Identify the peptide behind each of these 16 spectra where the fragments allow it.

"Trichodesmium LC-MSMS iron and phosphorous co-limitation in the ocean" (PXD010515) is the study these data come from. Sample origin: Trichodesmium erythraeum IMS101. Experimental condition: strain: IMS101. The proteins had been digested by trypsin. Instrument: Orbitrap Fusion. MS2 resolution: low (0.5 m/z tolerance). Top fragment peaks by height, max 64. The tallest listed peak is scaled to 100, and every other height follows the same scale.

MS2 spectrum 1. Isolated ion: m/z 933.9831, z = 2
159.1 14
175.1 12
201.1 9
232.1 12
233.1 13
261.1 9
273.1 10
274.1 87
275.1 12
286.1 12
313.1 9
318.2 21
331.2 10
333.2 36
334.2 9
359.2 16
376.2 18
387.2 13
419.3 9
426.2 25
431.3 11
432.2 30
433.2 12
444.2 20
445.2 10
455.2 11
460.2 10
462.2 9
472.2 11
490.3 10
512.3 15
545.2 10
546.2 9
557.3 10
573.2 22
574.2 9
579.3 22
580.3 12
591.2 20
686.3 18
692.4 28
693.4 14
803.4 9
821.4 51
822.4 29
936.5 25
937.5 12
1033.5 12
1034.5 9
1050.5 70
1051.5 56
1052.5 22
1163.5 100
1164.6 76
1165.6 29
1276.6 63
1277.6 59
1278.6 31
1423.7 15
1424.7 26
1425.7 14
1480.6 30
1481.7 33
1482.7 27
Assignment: TGDLGFLLNDELFVTGR
Certainty: 99%
Modified residues: none
Elemental formula: C84H131N21O27
Calculated mass: 1865.9523 Da
Share of listed intensity explained: 72%
Interpreted peaks: 1163.5: y10, 274.1: b3, 1164.6: y10+i, 1050.5: y9, 1276.6: y11, 1277.6: y11+i, 1051.5: y9+i, 821.4: y7, 333.2: y3, 1481.7: y13+i, 432.2: y4, 1480.6: y13, 822.4: y7+i, 692.4: y6, 426.2: b5-H2O, 936.5: y8, 573.2: b6-H2O, 579.3: y5, 591.2: b6, 444.2: b5, 686.3: b7-H2O, 359.2: a4, 1423.7: y12, 159.1: b2, 693.4: y6+i, 387.2: b4, 175.1: y1, 937.5: y8+i, 232.1: y2, 433.2: y4+i, 1033.5: y9-NH3, 803.4: y7-H2O, 1034.5: y9-NH3+i, 574.2: b6-H2O+i

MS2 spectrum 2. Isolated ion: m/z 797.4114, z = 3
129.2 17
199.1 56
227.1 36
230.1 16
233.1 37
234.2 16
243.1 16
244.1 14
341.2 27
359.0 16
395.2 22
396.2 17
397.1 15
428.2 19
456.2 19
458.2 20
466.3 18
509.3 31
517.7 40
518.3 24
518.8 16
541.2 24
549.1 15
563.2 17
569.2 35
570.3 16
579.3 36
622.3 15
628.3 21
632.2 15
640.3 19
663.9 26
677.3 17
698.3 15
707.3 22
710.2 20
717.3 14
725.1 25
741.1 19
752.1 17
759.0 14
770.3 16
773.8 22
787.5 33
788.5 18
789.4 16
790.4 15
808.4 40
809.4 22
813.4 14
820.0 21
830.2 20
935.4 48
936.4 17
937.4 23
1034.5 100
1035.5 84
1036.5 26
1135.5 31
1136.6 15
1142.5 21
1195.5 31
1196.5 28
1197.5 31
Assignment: LLNQTQNSQDLTPETQLATFK
Certainty: 99%
Modified residues: none
Elemental formula: C103H168N28O37
Calculated mass: 2389.2125 Da
Share of listed intensity explained: 40%
Interpreted peaks: 1034.5: y9, 1035.5: y9+i, 199.1: a2, 808.4: y7, 517.7: y9^2, 579.3: y5, 227.1: b2, 1135.5: y10, 341.2: b3, 937.4: y8, 395.2: y3, 809.4: y7+i, 707.3: y6, 1142.5: b10, 628.3: b11^2, 466.3: y4, 698.3: b6, 1136.6: y10+i

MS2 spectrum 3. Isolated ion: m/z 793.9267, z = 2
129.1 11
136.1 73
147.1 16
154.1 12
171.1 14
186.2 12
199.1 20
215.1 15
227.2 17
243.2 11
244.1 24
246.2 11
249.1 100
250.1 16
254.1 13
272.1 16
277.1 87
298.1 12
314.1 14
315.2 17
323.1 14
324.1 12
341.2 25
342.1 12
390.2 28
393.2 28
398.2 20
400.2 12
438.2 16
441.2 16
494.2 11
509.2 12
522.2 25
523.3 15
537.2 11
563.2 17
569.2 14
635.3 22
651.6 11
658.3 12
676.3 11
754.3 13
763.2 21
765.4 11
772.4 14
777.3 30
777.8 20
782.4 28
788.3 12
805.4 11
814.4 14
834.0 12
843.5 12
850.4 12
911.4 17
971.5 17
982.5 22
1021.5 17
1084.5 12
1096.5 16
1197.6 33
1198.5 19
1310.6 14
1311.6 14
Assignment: YLITNAEFLEFVK
Certainty: 99%
Modified residues: none
Elemental formula: C77H115N15O21
Calculated mass: 1585.8392 Da
Share of listed intensity explained: 44%
Interpreted peaks: 249.1: a2, 277.1: b2, 1197.6: y10, 782.4: y6, 393.2: y3, 390.2: b3, 522.2: y4, 635.3: y5, 982.5: y8, 1198.5: y10+i, 911.4: y7, 147.1: y1, 1096.5: y9, 1311.6: y11+i, 1310.6: y11, 788.3: b7-NH3, 658.3: b6-H2O, 676.3: b6, 805.4: b7, 765.4: y6-NH3, 246.2: y2, 129.1: y1-H2O

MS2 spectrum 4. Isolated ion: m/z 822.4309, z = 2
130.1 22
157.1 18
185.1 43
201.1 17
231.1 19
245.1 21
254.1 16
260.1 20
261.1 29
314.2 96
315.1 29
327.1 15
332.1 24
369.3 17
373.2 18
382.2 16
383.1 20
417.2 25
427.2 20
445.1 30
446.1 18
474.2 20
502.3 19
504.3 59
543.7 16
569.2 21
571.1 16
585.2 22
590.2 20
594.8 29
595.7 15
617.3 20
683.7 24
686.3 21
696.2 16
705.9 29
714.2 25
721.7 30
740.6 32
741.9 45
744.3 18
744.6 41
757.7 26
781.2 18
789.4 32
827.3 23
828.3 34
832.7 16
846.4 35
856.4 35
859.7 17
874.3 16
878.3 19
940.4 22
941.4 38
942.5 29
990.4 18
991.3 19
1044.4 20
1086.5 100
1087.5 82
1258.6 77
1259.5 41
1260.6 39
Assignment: LAEMLPDEKDELIK
Certainty: 99%
Modified residues: none
Elemental formula: C72H122N16O25S
Calculated mass: 1642.8488 Da
Share of listed intensity explained: 30%
Interpreted peaks: 1086.5: y9, 314.2: b3, 1087.5: y9+i, 185.1: b2, 445.1: b4, 417.2: a4, 130.1: y1-NH3, 260.1: y2, 427.2: b4-H2O, 617.3: y5, 502.3: y4, 373.2: y3, 157.1: a2, 874.3: y7, 543.7: y9^2

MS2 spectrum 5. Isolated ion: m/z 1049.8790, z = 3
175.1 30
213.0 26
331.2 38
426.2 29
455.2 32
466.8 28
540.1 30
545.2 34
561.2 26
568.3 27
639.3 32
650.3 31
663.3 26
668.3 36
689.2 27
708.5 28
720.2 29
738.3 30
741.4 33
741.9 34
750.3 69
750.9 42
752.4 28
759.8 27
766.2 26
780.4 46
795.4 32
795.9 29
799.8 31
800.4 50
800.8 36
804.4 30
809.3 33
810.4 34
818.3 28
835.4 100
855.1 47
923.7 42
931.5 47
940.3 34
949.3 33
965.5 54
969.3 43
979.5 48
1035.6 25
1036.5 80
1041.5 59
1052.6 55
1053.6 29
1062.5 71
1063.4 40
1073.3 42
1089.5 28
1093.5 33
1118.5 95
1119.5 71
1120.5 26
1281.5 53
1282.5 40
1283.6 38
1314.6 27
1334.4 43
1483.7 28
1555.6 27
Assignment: RLPNTHLVMHGSSSVPEDLLAIINEYGGK
Certainty: 90%
Modified residues: none
Elemental formula: C138H223N39O43S
Calculated mass: 3146.6183 Da
Share of listed intensity explained: 24%
Interpreted peaks: 1036.5: b19^2, 1062.5: b9, 979.5: b18^2, 931.5: b8, 780.4: y7, 1334.4: y25^2, 1063.4: b9+i, 810.4: y23^3, 809.3: b15^2, 804.4: a7 or y23-H2O^3, 466.8: b8^2, 752.4: b21^3, 759.8: b14^2, 766.2: y14^2, 213.0: y4^2

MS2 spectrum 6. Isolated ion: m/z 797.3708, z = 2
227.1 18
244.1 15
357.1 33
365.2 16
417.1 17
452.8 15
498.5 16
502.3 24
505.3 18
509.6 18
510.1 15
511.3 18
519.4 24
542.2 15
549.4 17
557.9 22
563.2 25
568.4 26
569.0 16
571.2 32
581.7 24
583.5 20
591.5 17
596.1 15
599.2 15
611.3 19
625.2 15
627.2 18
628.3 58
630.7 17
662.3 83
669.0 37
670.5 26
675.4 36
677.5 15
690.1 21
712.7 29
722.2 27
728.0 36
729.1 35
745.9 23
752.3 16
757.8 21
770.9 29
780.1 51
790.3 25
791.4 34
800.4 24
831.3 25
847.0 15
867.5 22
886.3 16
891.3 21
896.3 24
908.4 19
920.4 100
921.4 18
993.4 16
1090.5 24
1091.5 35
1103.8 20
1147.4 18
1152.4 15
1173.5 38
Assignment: NNQM(ox)GIEYPEINR
Certainty: 90%
Modified residues: oxidation on M4
Elemental formula: C66H104N20O24S
Calculated mass: 1592.7253 Da
Share of listed intensity explained: 18%
Interpreted peaks: 920.4: y7, 628.3: y5, 791.4: y6, 357.1: b3, 1090.5: y9, 611.3: y5-NH3, 921.4: y7+i

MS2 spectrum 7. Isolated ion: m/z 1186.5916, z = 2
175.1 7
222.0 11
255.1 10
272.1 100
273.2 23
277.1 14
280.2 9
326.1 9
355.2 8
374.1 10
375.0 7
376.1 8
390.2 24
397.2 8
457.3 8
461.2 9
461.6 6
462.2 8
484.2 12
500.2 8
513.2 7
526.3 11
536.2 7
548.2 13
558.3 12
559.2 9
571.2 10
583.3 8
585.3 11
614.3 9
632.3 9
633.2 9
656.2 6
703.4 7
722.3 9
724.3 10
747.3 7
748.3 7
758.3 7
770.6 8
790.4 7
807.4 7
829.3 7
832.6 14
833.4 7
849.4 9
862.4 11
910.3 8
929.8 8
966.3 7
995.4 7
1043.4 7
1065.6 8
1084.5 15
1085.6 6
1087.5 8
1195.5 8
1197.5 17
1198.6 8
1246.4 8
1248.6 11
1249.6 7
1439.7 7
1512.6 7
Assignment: M(ox)EIAATSVDQILSNLASQPDPR
Certainty: 99%
Modified residues: oxidation on M1
Elemental formula: C99H166N28O37S
Calculated mass: 2371.1689 Da
Share of listed intensity explained: 34%
Interpreted peaks: 272.1: y2, 390.2: b3, 1197.5: y11, 1084.5: y10, 277.1: b2, 484.2: y4, 255.1: y2-NH3, 461.2: b4, 633.2: b6, 1198.6: y11+i, 175.1: y1, 1085.6: y10+i

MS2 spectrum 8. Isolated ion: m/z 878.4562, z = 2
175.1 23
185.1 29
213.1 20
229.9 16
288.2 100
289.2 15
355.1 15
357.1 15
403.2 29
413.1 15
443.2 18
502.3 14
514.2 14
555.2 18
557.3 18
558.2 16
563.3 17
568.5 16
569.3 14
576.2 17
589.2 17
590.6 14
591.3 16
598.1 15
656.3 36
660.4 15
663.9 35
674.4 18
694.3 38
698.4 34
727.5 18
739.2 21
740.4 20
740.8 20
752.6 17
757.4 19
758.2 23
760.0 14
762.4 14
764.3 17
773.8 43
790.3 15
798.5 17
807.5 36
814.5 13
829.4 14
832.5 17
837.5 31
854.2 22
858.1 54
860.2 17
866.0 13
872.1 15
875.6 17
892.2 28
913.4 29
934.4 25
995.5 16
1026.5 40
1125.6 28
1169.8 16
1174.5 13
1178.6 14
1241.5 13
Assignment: IVSGGTENHVM(ox)LVDLR
Certainty: 99%
Modified residues: oxidation on M11
Elemental formula: C74H126N22O25S
Calculated mass: 1754.8985 Da
Share of listed intensity explained: 20%
Interpreted peaks: 288.2: y2, 185.1: a2, 403.2: y3, 758.2: b8, 175.1: y1, 213.1: b2, 357.1: b4, 502.3: y4, 762.4: y6, 1241.5: y10

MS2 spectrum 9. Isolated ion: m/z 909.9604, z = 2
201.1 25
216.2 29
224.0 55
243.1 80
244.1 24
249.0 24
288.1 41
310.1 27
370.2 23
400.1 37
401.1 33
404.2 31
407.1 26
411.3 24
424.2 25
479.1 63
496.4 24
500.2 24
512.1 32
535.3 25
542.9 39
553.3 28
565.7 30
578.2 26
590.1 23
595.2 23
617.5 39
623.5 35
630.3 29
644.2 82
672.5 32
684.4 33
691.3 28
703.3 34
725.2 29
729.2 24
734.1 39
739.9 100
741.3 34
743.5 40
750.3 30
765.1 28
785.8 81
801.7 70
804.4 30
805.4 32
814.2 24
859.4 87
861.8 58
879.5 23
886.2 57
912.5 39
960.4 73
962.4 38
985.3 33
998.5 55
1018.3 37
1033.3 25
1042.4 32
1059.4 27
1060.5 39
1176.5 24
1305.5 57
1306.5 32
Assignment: GGQIGTFVVGVNHQDYK
Certainty: 90%
Modified residues: none
Elemental formula: C81H123N23O25
Calculated mass: 1817.9060 Da
Share of listed intensity explained: 21%
Interpreted peaks: 859.4: b9, 243.1: b3, 960.4: y8, 1305.5: y11, 1306.5: y11+i, 804.4: y6, 553.3: y4, 1059.4: y9, 310.1: y2, 407.1: y3-H2O, 535.3: y4-H2O, 496.4: b6-H2O

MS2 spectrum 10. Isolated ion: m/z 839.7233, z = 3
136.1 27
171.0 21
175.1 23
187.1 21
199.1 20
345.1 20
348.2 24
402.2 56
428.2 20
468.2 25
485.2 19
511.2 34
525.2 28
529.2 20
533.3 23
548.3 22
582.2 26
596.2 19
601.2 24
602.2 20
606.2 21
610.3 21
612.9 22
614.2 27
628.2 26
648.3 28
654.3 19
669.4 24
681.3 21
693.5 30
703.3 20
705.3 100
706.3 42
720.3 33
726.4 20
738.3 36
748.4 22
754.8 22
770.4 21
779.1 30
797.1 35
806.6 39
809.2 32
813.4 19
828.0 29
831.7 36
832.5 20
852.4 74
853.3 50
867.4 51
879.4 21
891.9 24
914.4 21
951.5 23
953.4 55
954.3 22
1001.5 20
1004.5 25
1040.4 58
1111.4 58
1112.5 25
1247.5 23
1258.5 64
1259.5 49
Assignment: STSDGIAPTDNTVFASTFGMDINR
Certainty: 90%
Modified residues: none
Elemental formula: C106H165N29O40S
Calculated mass: 2516.1489 Da
Share of listed intensity explained: 36%
Interpreted peaks: 705.3: y6, 852.4: y7, 1258.5: y11, 1040.4: y9, 1111.4: y10, 402.2: y3, 953.4: y8, 853.3: y7+i, 706.3: y6+i, 648.3: y5, 614.2: b7-H2O, 1112.5: y10+i, 175.1: y1, 954.3: y8+i, 171.0: b2-H2O

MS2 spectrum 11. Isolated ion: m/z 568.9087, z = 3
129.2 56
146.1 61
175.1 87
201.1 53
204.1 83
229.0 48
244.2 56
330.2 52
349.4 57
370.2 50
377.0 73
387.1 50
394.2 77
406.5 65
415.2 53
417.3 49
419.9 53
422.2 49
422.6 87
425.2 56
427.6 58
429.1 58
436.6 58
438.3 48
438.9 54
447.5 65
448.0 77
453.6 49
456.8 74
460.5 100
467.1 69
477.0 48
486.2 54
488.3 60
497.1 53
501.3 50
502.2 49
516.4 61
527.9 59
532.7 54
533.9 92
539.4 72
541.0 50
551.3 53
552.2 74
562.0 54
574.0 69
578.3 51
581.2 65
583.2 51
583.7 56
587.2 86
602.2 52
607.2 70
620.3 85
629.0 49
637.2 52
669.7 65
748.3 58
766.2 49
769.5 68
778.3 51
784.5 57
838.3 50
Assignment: M(ox)GTWFFEDEIEPTS
Certainty: 60%
Lower-ranked matches: none of these, 40%
Interpreted peaks: none made

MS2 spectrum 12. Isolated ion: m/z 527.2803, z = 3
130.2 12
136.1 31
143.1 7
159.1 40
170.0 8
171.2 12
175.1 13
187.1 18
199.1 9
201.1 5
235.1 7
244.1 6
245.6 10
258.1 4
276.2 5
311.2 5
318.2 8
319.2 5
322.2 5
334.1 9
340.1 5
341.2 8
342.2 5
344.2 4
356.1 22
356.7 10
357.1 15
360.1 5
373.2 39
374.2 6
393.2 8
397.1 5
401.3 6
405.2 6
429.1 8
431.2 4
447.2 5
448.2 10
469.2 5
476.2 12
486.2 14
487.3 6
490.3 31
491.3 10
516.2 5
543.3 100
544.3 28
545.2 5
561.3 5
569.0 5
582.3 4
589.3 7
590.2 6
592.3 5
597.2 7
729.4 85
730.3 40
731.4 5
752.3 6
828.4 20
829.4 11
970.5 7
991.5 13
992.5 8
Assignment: AAEGFIYVWGLPTR
Certainty: 99%
Modified residues: none
Elemental formula: C76H110N18O19
Calculated mass: 1578.8195 Da
Share of listed intensity explained: 67%
Interpreted peaks: 543.3: y5, 729.4: y6, 730.3: y6+i, 159.1: imm W, 373.2: y3, 136.1: imm Y, 544.3: y5+i, 356.1: y3-NH3, 828.4: y7, 187.1: y3^2, 486.2: y4, 991.5: y8, 175.1: y1, 476.2: b5, 829.4: y7+i, 448.2: a5, 992.5: y8+i, 143.1: b2, 589.3: b6, 752.3: b7, 244.1: a3, 374.2: y3+i, 469.2: y4-NH3, 561.3: a6, 276.2: y2, 311.2: b4-H2O, 258.1: y2-H2O

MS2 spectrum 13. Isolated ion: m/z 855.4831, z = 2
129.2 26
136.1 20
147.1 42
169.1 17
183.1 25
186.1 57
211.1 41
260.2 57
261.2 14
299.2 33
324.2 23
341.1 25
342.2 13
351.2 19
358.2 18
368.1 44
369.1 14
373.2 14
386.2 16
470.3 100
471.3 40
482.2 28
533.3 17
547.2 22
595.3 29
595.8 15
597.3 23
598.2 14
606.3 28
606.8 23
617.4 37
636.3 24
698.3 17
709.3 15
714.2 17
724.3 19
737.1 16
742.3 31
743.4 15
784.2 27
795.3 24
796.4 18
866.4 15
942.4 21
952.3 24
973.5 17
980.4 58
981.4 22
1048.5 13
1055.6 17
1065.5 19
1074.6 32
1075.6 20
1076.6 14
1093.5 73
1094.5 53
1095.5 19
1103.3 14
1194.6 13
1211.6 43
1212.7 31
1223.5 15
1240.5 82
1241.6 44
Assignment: GQISIHTENIFPIIK
Certainty: 99%
Modified residues: none
Elemental formula: C79H128N20O22
Calculated mass: 1708.9512 Da
Share of listed intensity explained: 64%
Interpreted peaks: 470.3: y4, 1240.5: b11, 1093.5: b10, 980.4: b9, 260.2: y2, 186.1: b2, 1094.5: b10+i, 1241.6: b11+i, 368.1: b4-H2O, 1211.6: y10, 147.1: y1, 471.3: y4+i, 617.4: y5, 299.2: b3, 1074.6: y9, 1212.7: y10+i, 606.3: y10^2, 482.2: b5-NH3, 129.2: y1-H2O, 636.3: b6, 547.2: b10^2, 981.4: b9+i, 1075.6: y9+i, 1065.5: a10, 358.2: a4, 169.1: b2-NH3, 973.5: y8, 386.2: b4, 866.4: b8, 1223.5: b11-NH3, 373.2: y3, 1194.6: y10-NH3

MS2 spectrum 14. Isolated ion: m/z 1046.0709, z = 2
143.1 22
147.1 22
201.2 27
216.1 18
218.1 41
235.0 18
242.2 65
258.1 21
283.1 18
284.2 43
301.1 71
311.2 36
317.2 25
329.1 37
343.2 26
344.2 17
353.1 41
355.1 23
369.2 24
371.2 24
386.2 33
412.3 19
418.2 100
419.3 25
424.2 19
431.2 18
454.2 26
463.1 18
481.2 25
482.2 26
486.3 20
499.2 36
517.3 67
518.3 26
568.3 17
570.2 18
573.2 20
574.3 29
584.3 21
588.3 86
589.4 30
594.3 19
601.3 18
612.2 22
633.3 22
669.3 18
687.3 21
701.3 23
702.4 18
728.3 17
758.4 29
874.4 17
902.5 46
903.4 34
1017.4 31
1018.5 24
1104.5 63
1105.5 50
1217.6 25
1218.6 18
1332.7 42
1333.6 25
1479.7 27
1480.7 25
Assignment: GLIQSLFDLSDGSGLAVTVAK
Certainty: 99%
Modified residues: none
Elemental formula: C93H155N23O31
Calculated mass: 2090.1259 Da
Share of listed intensity explained: 58%
Interpreted peaks: 418.2: y4, 588.3: y6, 517.3: y5, 1104.5: y12, 1105.5: y12+i, 902.5: y10, 284.2: b3, 1332.7: y14, 218.1: y2, 499.2: b5, 903.4: y10+i, 1017.4: y11, 589.4: y6+i, 758.4: y8, 1479.7: y15, 518.3: y5+i, 482.2: b5-NH3, 419.3: y4+i, 1480.7: y15+i, 317.2: y3, 1217.6: y13, 481.2: b5-H2O, 1018.5: y11+i, 701.3: y7, 147.1: y1, 143.1: a2, 612.2: b6, 584.3: a6, 412.3: b4, 594.3: b6-H2O, 1218.6: y13+i, 570.2: y6-H2O, 874.4: b8

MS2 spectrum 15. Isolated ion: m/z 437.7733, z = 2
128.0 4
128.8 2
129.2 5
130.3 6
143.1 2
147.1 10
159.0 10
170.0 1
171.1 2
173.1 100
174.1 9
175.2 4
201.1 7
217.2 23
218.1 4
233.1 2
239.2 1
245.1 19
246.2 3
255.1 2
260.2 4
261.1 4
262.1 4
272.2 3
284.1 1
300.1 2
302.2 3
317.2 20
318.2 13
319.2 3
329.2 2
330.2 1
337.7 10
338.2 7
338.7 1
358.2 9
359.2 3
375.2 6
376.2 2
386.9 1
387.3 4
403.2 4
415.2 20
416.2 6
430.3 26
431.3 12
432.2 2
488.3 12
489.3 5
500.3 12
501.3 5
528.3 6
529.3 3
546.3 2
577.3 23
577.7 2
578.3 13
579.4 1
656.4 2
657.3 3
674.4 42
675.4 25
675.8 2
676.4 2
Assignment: SLPFLGLK
Certainty: 99%
Modified residues: none
Elemental formula: C43H71N9O10
Calculated mass: 873.5324 Da
Share of listed intensity explained: 44%
Interpreted peaks: 173.1: a2, 674.4: y6, 430.3: y4, 577.3: y5, 317.2: y3, 337.7: y6^2, 147.1: y1, 201.1: b2, 260.2: y2

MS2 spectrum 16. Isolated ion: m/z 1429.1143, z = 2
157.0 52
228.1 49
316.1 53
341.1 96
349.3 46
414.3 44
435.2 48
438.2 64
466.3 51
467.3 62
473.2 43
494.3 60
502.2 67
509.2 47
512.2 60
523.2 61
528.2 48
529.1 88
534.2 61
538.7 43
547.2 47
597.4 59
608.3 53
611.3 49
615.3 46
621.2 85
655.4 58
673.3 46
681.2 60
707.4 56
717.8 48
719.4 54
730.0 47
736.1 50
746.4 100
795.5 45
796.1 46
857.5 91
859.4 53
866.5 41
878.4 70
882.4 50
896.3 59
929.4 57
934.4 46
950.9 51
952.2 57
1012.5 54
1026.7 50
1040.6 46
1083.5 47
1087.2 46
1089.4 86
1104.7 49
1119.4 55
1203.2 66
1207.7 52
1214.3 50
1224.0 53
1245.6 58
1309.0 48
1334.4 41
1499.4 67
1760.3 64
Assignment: M(ox)SVTEGDC(cam)SSLASEC(cam)AGYFDTVIAAIS
Certainty: 60%
Lower-ranked matches: none of these, 40%
Interpreted peaks: 621.2: b6, 896.3: b8, 316.1: b3-H2O, 736.1: b7, 435.2: b4